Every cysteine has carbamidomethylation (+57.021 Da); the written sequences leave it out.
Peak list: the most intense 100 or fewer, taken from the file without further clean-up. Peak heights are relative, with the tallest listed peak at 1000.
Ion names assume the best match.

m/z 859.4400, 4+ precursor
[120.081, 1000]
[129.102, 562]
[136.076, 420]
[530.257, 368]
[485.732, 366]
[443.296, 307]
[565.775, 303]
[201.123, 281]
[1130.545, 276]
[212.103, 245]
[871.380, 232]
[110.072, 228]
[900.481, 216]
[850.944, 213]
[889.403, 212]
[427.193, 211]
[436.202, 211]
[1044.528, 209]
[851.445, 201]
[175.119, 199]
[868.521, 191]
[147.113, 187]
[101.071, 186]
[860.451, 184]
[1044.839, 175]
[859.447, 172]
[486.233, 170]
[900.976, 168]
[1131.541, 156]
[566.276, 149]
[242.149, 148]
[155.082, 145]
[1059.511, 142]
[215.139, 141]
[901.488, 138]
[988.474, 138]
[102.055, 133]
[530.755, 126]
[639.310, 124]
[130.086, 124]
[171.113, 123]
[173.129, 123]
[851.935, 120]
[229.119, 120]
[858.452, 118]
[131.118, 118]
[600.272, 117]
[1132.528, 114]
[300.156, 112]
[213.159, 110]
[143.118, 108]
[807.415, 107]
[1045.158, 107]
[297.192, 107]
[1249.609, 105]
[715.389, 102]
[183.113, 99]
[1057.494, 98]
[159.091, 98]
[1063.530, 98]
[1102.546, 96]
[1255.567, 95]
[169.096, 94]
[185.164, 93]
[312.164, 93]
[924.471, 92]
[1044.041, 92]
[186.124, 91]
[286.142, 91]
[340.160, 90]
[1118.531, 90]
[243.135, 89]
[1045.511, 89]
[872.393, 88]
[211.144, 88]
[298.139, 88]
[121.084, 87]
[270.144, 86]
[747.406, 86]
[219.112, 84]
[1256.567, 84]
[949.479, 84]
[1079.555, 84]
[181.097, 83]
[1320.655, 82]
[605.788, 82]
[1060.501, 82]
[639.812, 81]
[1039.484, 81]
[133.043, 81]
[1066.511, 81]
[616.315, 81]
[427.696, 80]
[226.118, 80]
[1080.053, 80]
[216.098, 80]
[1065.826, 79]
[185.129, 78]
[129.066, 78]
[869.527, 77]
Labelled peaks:
147.11	y1 +K
443.30	y4 +PAK
868.52	y8
807.42	y16(2+)
850.94	y17(2+) +S
900.48	y18(2+) +V
1044.04	y21(2+) +SSL
1079.56	y22(2+) +A
600.27	b5
889.40	b8 +STT
988.47	b9 +V
1059.51	b10 +A
530.26	b10(2+)
1130.55	b11 +A
565.78	b11(2+)
639.31	b12(2+) +F
129.10	y1-18
130.09	y1-17
340.16	b3-17
871.38	b8-18
436.20	b8-18(2+)
485.73	b9-18(2+)
1044.53	b21-18(2+)
1102.55	a11
242.15	VAA internal
297.19	PAK internal
298.14	EPA internal
101.07	Imm-Q
102.06	Imm-E
120.08	Imm-F
121.08	Imm-F+i
486.23	b9-18(2+)+i
530.76	b10(2+)+i
566.28	b11(2+)+i
639.81	b12(2+)+i
851.45	y17(2+)+i
869.53	y8+i
900.98	y18(2+)+i
1080.05	y22(2+)+i
1131.54	b11+i
Likeliest peptide: RAEQDSTTVAAFASSLVSGLNSSASEPAKEPAKK
Estimated confidence: good, 90%
Not ruled out: none in contention
Molecular formula: C145H240N42O54; Theoretical neutral mass: 3433.7325 Da; Bond coverage: 13 of 33; Protein match: N(6)-adenosine-methyltransferase catalytic subunit METTL3 (METTL3, Q86U44); Protein positions: 179-212; Species: Homo sapiens

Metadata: The material is from Homo sapiens. Sample conditions: material: peripheral blood mononuclear cells; treatment: inflammatory stimulation plus dexamethasone; extract: nuclear proteins; method: Q Exactive LC-MS/MS. Enzyme used for proteolysis: trypsin. The peptide ions were fragmented by HCD.